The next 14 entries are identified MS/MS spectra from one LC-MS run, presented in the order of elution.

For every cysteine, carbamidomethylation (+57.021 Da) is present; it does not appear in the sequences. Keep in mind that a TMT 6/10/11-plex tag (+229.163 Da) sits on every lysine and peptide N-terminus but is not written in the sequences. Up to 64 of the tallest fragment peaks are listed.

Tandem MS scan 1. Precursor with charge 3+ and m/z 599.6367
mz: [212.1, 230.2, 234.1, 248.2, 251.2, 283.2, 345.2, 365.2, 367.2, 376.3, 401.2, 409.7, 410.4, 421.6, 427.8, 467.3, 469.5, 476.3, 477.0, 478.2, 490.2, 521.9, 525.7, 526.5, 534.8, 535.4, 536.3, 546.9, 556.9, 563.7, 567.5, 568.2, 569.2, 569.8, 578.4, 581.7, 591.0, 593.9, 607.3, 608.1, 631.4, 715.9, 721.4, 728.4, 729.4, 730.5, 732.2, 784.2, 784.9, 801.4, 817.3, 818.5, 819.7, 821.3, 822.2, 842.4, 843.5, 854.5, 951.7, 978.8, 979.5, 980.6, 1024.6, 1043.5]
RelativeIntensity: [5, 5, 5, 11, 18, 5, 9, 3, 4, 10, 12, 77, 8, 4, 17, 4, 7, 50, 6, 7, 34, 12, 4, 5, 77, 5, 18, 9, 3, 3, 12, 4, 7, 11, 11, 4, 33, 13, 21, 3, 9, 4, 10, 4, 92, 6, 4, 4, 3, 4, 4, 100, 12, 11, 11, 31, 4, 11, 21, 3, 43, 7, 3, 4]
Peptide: HSCDLHPNACK
P(correct): 0.99
Runners-up: -
Calculated mass: 1795.8864 Da | Mass error: +1.1 ppm | Source protein: Ubiquitinconjugating enzyme subfamily protein (PAPYR_6789, A0ABQ8UK41) | Organism: Paratrimastix pyriformis
Assignments:
818.5 y5
729.4 b4
534.8 y7²⁺
409.7 y5²⁺
979.5 b6
490.2 b6²⁺
842.4 b5
607.3 y3
536.3 y2
593.9 precursor-H2O³⁺
721.4 y4
376.3 y1
631.4 b9²⁺
980.6 b6 isotope
730.5 b4 isotope
843.5 b5 isotope
801.4 y5-NH3
367.2 b1
715.9 y10²⁺
608.1 y3 isotope
365.2 b4²⁺

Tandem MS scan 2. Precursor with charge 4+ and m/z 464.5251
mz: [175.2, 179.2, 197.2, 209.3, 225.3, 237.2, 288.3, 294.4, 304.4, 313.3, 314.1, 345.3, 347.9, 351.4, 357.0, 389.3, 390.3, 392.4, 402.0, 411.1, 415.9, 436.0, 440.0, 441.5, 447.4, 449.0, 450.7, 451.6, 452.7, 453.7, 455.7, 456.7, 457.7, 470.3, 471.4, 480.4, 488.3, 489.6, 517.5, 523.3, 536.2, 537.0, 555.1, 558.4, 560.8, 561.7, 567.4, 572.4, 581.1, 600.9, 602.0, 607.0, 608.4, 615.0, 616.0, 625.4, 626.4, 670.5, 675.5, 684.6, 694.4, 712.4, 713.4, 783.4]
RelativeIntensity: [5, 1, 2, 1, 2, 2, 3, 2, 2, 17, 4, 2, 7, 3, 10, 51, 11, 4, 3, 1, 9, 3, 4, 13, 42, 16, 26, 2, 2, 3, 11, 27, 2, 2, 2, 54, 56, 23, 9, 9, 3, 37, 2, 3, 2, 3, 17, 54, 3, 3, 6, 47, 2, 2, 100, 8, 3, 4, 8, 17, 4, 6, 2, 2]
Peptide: KNEEIASHVTIR
P(correct): 0.99
Runners-up: -
Calculated mass: 1854.0729 Da | Mass error: -0.9 ppm | Source protein: 60S ribosomal protein L11 (PAPYR_9402, A0ABQ8UFL0) | Organism: Paratrimastix pyriformis
Assignments:
616.0 b7²⁺
488.3 y4
480.4 b4²⁺
572.4 b6²⁺
389.3 y3
607.0 b7-H2O²⁺
537.0 b5²⁺
456.7 b8³⁺
684.6 b8²⁺
313.3 y5²⁺
449.0 y8²⁺
390.3 y3 isotope
357.0 y6²⁺
415.9 b3²⁺
625.4 y5
675.5 b8-H2O²⁺
712.4 y6
175.2 y1
392.4 y7²⁺
626.4 y5 isotope
288.3 y2
351.4 b2²⁺
783.4 y7
470.3 y4-H2O
713.4 y6 isotope

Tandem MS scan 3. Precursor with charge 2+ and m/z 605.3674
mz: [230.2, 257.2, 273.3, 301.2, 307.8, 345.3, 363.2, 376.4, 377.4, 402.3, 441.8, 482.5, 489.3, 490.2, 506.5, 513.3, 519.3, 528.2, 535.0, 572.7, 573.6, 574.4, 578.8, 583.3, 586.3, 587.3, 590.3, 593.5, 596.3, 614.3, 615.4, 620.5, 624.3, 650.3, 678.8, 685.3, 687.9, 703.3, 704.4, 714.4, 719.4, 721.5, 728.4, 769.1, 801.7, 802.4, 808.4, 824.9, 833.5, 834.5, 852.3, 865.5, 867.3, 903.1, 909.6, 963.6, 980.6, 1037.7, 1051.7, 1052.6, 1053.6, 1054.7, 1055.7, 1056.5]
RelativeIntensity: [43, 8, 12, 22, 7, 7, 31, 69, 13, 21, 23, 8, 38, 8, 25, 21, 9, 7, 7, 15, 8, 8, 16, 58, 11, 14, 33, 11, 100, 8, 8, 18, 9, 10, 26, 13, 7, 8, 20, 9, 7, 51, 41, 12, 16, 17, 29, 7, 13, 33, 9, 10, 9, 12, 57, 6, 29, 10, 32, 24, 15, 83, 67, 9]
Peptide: ATSTMLK
P(correct): 0.99
Runners-up: -
Calculated mass: 1208.7204 Da | Mass error: -0.2 ppm | Source protein: Multisubstrate pseudouridine synthase 7 (PAPYR_1242, A0ABQ8USG0) | Organism: Paratrimastix pyriformis
Assignments:
596.3 precursor-H2O²⁺
376.4 y1
909.6 y6
721.5 y4
489.3 b3 or y2
834.5 b6
590.3 b4
808.4 y5
301.2 b1
402.3 b2
620.5 y3
377.4 y1 isotope
273.3 a1
703.3 b5-H2O

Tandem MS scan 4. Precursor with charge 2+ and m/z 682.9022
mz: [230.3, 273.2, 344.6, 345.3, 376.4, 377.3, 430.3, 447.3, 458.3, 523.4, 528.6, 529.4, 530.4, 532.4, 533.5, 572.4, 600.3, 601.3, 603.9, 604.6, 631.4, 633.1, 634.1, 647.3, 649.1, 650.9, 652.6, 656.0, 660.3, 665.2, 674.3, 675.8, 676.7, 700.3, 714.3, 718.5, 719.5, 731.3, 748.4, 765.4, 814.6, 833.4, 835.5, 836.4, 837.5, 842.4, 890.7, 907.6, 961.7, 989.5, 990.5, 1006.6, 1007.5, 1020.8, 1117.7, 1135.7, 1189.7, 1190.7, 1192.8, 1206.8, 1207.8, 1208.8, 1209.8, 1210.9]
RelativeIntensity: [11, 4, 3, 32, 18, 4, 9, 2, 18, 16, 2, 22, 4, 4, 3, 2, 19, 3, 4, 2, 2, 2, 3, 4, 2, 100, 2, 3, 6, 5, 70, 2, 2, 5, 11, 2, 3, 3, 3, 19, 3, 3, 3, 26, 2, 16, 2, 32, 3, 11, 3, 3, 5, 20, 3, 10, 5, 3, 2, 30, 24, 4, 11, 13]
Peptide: DIAANQFK
P(correct): 0.99
Runners-up: -
Calculated mass: 1363.7865 Da | Mass error: +2.4 ppm | Source protein: Dolichyl-diphosphooligosaccharide--protein glycosyltransferase subunit 1 (PAPYR_1777, A0ABQ8UTC9) | Organism: Paratrimastix pyriformis
Assignments:
674.3 precursor-H2O²⁺
907.6 y6
345.3 b1
836.4 y5
529.4 b3
1020.8 y7
600.3 b4
765.4 y4
458.3 b2
376.4 y1
523.4 y2
842.4 b6
989.5 b7
714.3 b5
430.3 a2
530.4 b3 isotope
377.3 y1 isotope
990.5 b7 isotope
748.4 y4-NH3
601.3 b4 isotope
837.5 y5 isotope

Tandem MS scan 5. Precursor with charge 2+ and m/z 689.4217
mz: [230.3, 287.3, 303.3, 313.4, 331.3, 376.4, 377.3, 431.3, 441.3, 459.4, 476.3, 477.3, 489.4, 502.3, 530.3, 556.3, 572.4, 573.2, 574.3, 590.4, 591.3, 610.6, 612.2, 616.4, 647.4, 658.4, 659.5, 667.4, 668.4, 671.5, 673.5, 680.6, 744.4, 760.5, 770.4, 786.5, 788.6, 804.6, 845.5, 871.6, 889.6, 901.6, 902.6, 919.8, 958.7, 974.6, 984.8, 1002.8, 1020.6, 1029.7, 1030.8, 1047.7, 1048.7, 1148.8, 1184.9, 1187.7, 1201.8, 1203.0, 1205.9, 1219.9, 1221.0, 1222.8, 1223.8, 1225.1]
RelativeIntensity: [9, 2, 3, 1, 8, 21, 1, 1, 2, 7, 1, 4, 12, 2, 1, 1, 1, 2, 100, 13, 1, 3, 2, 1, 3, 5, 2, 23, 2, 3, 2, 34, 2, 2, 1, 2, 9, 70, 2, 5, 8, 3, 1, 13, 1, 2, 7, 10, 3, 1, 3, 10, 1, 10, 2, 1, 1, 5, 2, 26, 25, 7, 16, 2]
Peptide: TQDITTLK
P(correct): 0.99
Runners-up: -
Calculated mass: 1376.8281 Da | Mass error: +0.6 ppm | Source protein: Tenascin (PAPYR_951, A0ABQ8UT77) | Organism: Paratrimastix pyriformis
Assignments:
574.3 b3
804.6 y5
680.6 precursor-H2O²⁺
376.4 y1
919.8 y6
590.4 y3
489.4 y2
1002.8 b7
1047.7 y7
788.6 b5
889.6 b6
331.3 b1
984.8 b7-H2O
459.4 b2
871.6 b6-H2O
1030.8 y7-NH3
303.3 a1
901.6 y6-H2O
760.5 a5
591.3 y3 isotope
1048.7 y7 isotope
377.3 y1 isotope

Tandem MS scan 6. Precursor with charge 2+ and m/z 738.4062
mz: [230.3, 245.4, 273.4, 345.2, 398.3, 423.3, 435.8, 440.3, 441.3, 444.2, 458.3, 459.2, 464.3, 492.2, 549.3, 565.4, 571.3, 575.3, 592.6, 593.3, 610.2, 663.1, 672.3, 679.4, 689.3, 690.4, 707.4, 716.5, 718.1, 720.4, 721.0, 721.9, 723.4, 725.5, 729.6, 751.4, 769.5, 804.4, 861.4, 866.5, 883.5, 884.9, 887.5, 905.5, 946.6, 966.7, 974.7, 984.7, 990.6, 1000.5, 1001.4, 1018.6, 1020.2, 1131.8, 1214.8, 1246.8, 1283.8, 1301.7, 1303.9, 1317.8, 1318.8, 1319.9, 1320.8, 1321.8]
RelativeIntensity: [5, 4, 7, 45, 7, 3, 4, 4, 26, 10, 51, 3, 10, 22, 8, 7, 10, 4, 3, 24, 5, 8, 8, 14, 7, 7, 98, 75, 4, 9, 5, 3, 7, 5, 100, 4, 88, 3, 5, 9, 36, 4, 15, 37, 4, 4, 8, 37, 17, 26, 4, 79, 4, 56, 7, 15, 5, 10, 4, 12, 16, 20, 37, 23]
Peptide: DFTNPTLPVSR
P(correct): 0.99
Runners-up: -
Calculated mass: 1474.7983 Da | Mass error: -0.3 ppm | Source protein: Polypyrimidine tract-binding protein 3 (PAPYR_406, A0ABQ8UZY9) | Organism: Paratrimastix pyriformis
Assignments:
729.6 precursor-H2O²⁺
707.4 b4
769.5 y7
1018.6 b7
1131.8 y10
458.3 y4
345.2 b1
905.5 b6
984.7 y9
883.5 y8
1000.5 b7-H2O
441.3 y4-NH3
593.3 b3
492.2 b2
990.6 a7
887.5 b6-H2O
679.4 a4
571.3 y5
1301.7 b10
464.3 a2
866.5 y8-NH3
1214.8 b9
690.4 b4-NH3
689.3 b4-H2O
565.4 a3
1283.8 b10-H2O
575.3 b3-H2O
440.3 y4-H2O
1001.4 b7-H2O isotope
751.4 y7-H2O
804.4 b5
459.2 y4 isotope

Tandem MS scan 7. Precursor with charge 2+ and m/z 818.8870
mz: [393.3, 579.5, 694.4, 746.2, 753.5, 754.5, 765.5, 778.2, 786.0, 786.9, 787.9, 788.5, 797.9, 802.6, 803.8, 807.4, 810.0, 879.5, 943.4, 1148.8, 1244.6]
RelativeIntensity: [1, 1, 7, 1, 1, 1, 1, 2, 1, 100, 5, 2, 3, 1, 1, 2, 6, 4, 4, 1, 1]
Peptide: YSVDCFM[Oxidation]NSLR
P(correct): 0.90
Runners-up: -
Calculated mass: 1635.7588 Da | Mass error: +0.4 ppm | Source protein: Narbonolide/10-deoxymethynolide synthase PikA1 (PAPYR_8948, A0ABQ8U9J5) | Organism: Paratrimastix pyriformis
Assignments:
694.4 b4
810.0 precursor-H2O²⁺
943.4 y7

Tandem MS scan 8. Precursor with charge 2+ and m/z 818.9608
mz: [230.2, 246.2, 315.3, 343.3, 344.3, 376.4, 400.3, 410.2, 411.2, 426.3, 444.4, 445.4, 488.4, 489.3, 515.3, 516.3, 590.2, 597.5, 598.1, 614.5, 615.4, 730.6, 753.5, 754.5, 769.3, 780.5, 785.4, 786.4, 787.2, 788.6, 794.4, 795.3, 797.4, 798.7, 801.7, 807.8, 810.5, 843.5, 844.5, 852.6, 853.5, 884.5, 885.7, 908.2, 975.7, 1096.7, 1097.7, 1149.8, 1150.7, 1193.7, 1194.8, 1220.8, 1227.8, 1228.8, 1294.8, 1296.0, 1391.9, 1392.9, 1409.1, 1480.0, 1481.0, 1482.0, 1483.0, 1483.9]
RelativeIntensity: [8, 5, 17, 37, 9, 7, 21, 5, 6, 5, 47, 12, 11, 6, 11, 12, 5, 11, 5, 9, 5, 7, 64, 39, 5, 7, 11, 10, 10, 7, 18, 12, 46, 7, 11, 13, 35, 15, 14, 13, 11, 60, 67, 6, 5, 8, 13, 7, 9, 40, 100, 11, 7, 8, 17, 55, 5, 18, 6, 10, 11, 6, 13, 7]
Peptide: ITPPDVPAELEAR
P(correct): 0.99
Runners-up: -
Calculated mass: 1635.9035 Da | Mass error: +2.2 ppm | Source protein: Xanthine dehydrogenase (PAPYR_3035, A0ABQ8USU5) | Organism: Paratrimastix pyriformis
Assignments:
753.5 b5
884.5 y8
444.4 b2
1193.7 y11
754.5 b5 isotope
343.3 b1
1294.8 y12
315.3 a1
852.6 b6
445.4 b2 isotope
597.5 y11²⁺
488.4 y4
785.4 y7
1096.7 y10
1149.8 b9
246.2 y2
426.3 b2-H2O
1391.9 b11

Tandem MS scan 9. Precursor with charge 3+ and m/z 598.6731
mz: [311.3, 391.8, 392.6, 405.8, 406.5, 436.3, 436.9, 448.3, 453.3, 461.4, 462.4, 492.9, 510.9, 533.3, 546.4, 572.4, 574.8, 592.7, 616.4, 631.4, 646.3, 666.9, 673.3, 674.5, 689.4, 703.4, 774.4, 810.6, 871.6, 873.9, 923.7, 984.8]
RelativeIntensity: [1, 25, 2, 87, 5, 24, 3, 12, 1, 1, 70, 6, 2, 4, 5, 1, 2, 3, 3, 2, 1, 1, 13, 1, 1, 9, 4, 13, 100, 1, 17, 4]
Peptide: CLLGHLPAGIATWR
P(correct): 0.99
Runners-up: -
Calculated mass: 1792.9973 Da | Mass error: +0.1 ppm | Source protein: Ubiquitinconjugating enzyme subfamily protein (PAPYR_6789, A0ABQ8UK41) | Organism: Paratrimastix pyriformis
Assignments:
871.6 y8
405.8 b5²⁺
462.4 y3
436.3 y8²⁺
923.7 b6
810.6 b13²⁺ or b5
673.3 b4
703.4 y6
492.9 y9²⁺
546.4 b8²⁺
774.4 y7
533.3 y4
984.8 y9
616.4 b3
592.7 precursor-H2O³⁺
574.8 b9²⁺
674.5 b4 isotope

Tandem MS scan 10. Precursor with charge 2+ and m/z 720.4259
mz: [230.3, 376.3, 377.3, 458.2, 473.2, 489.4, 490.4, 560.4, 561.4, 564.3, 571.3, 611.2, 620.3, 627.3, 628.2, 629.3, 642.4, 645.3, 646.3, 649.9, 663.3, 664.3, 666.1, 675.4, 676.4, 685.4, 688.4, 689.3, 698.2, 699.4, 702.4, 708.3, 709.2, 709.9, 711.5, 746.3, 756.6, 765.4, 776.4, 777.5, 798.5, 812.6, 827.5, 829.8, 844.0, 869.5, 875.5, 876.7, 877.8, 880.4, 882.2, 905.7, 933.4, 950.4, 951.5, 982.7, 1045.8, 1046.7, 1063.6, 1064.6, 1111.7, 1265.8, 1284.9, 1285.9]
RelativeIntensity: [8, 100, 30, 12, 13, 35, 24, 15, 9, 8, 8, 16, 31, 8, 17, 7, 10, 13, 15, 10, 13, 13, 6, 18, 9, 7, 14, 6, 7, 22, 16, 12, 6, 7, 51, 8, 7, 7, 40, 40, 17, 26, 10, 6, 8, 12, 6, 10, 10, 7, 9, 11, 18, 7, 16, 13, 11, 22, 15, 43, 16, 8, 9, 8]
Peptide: VELAGLPNLER
P(correct): 0.99
Runners-up: -
Calculated mass: 1438.8347 Da | Mass error: +1.8 ppm
Assignments:
711.5 precursor-H2O²⁺
812.6 b6
699.4 b5
628.2 y5
798.5 y7
1111.7 y10
982.7 y9
869.5 y8
458.2 b2
642.4 b4
1265.8 b10
571.3 b3
629.3 y5 isotope

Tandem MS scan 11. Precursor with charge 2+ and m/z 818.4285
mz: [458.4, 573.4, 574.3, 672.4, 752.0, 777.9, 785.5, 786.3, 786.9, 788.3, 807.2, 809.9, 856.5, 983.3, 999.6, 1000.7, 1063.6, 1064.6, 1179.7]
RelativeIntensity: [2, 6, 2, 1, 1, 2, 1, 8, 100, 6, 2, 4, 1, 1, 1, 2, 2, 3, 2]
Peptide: LDDVLALM[Oxidation]ESER
P(correct): 0.90
Runners-up: -
Calculated mass: 1634.8388 Da | Mass error: +2.2 ppm | Source protein: 40S ribosomal protein S28 (PAPYR_5970, A0ABQ8UGA9) | Organism: Paratrimastix pyriformis
Assignments:
573.4 b3
574.3 b3 isotope
458.4 b2
785.5 b5
672.4 b4
856.5 b6

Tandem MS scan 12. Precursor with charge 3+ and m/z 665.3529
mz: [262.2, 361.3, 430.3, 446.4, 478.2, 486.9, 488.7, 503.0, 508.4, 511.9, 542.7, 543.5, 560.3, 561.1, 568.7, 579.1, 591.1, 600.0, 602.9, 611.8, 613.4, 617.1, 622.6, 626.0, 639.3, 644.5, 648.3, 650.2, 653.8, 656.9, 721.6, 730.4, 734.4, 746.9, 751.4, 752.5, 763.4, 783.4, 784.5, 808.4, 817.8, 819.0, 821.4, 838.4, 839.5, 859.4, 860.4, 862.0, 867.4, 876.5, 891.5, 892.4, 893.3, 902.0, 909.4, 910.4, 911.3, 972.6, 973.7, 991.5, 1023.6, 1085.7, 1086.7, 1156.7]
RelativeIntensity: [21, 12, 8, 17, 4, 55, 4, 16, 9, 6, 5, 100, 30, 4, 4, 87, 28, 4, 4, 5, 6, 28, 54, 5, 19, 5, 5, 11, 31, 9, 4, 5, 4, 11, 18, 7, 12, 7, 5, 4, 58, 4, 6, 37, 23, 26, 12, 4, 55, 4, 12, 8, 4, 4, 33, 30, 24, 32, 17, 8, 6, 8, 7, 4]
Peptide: QSDGLELIASENFVSR
P(correct): 0.99
Runners-up: -
Calculated mass: 1993.0319 Da | Mass error: +2.5 ppm | Source protein: Serine hydroxymethyltransferase (PAPYR_1430, M4QUY1) | Organism: Paratrimastix pyriformis
Assignments:
543.5 b8²⁺
579.1 b9²⁺
817.8 b13²⁺
867.4 b14²⁺
486.9 b7²⁺
622.6 b10²⁺
838.4 y7
909.4 y8
972.6 b7
560.3 b3
859.4 b6
839.5 y7 isotope
262.2 y2
751.4 y6
446.4 y8-H2O²⁺
973.7 b7 isotope
503.0 y9-H2O²⁺
361.3 y3
891.5 y8-H2O
860.4 b6 isotope
508.4 y4
430.3 b6²⁺
1085.7 b8
752.5 y6 isotope
1086.7 b8 isotope
511.9 y9²⁺
821.4 y7-NH3
613.4 b10-H2O²⁺
730.4 b5
808.4 b13-H2O²⁺
561.1 b3 isotope
1156.7 b9

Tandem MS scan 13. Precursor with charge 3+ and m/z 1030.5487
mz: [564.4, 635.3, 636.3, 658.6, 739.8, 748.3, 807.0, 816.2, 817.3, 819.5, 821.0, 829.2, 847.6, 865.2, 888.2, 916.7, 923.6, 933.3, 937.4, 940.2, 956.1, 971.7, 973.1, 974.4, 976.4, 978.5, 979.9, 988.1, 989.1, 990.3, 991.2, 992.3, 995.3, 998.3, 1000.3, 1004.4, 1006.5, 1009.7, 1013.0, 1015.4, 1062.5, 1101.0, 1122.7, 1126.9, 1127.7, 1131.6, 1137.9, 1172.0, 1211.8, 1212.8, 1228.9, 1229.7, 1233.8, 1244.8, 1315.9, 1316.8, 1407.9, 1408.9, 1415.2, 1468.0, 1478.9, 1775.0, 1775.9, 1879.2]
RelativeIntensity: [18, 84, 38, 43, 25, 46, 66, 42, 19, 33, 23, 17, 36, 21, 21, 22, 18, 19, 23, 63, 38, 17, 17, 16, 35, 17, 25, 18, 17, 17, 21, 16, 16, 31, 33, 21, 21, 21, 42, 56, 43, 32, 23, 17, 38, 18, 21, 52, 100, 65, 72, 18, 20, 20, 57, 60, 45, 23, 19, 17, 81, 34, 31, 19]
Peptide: AGEMTQPAPVPVAPAQPGVATAALPSFER
P(correct): 0.90
Runners-up: -
Calculated mass: 3088.6218 Da | Mass error: +0.8 ppm | Source protein: L-type lectin-like domain-containing protein (PAPYR_3401, A0ABQ8URN2) | Organism: Paratrimastix pyriformis
Assignments:
1211.8 b10
635.3 y5
1478.9 b13
1212.8 b10 isotope
940.2 y19²⁺
1315.9 y13
1015.4 b8
1172.0 b23²⁺
748.3 y6
1407.9 b12
658.6 y13²⁺
1062.5 y10
956.1 b18-H2O²⁺
636.3 y5 isotope
847.6 b6
1775.0 b16
819.5 y7
1101.0 b21²⁺
1775.9 b16 isotope
1408.9 b12 isotope
888.2 b16²⁺
1879.2 y19
974.4 y9-NH3

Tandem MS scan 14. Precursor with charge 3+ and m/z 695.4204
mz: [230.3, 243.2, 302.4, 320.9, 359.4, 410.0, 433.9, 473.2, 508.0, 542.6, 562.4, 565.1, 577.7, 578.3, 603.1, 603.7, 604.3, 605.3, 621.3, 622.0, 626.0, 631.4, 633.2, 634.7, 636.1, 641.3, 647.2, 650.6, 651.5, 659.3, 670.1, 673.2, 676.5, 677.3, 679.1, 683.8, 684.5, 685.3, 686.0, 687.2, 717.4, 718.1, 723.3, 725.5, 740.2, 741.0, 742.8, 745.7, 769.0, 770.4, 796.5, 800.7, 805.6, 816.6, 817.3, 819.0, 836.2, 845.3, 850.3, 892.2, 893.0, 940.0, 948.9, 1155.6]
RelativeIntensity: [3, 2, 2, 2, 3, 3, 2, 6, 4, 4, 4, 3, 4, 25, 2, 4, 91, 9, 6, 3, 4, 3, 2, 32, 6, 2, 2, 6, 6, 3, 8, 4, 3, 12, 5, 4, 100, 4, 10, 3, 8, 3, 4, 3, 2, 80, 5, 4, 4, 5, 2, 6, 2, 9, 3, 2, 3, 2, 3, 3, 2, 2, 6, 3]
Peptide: QIEELIEAIVLPMK
P(correct): 0.99
Runners-up: -
Calculated mass: 2083.2368 Da | Mass error: +1.2 ppm | Source protein: 26S proteasome regulatory subunit 6A (PAPYR_2839, A0ABQ8USB8) | Organism: Paratrimastix pyriformis
Assignments:
684.5 b10²⁺
604.3 y3
741.0 b11²⁺
634.7 b9²⁺
578.3 b8²⁺
605.3 y3 isotope
816.6 y5
717.4 y4
1155.6 b8
622.0 y9²⁺

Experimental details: The analysed material came from Paratrimastix pyriformis. Sample conditions: material: cells; tmt channels: differential centrifugation subcellular fractions (LOPIT). Proteins were subjected to digestion with trypsin. Setup: Orbitrap Fusion, CID. Fragment m/z values are accurate only to about 0.5.